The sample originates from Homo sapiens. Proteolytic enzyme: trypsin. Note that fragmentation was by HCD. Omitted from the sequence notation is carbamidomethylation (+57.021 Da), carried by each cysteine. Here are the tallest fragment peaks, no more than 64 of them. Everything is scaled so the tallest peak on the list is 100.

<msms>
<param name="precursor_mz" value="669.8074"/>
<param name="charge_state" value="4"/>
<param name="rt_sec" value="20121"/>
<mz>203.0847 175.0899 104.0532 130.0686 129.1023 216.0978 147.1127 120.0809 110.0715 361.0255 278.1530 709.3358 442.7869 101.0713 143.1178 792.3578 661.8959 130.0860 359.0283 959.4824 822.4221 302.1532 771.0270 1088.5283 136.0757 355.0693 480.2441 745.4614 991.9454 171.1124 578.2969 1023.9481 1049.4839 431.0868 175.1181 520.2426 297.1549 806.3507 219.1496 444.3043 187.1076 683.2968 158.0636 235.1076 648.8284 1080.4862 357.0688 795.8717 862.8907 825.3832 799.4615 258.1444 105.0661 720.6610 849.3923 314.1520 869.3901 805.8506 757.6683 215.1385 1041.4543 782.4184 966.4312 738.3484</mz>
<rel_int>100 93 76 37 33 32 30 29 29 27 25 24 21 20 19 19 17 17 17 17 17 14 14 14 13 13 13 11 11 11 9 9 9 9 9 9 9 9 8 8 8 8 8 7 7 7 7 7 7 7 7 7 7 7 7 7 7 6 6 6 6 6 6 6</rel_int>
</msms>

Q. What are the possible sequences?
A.
1. MAVSQIDGHM(ox)SGQMVEHLMNSVMK 85%
2. MAVSQIDGHMSGQM(ox)VEHLMNSVMK 15%
Localization is not certain.

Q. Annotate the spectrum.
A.
203.0847 → b2
175.0899 → a2
104.0532 → M immonium
129.1023 → y1-H2O
216.0978 → internal SQ
147.1127 → y1
110.0715 → H immonium
278.1530 → y2
709.3358 → y6
101.0713 → Q immonium
143.1178 → internal AV-CO
792.3578 → y21(3+)
130.0860 → y1-NH3
959.4824 → y8
822.4221 → y7
302.1532 → b3
1088.5283 → y9
480.2441 → y8(2+)
991.9454 → y18-CH4SO(2+)
171.1124 → internal AV
578.2969 → y5
1023.9481 → y18(2+)
187.1076 → internal VS
1080.4862 → y19(2+)
795.8717 → y14(2+)
825.3832 → y22(3+)
258.1444 → internal AVS
720.6610 → y19(3+)
869.3901 → y15(2+)
1041.4543 → b19-NH3(2+)
966.4312 → y17(2+)

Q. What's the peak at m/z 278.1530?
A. The ion y2 gives the peak at m/z 278.1530; it corresponds to the last 2 residues (MK), charge 1+.

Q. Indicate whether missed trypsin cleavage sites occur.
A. Zero.

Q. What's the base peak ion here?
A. What appears at m/z 203.0847 is b2, namely the first 2 residues (MA), charge 1+.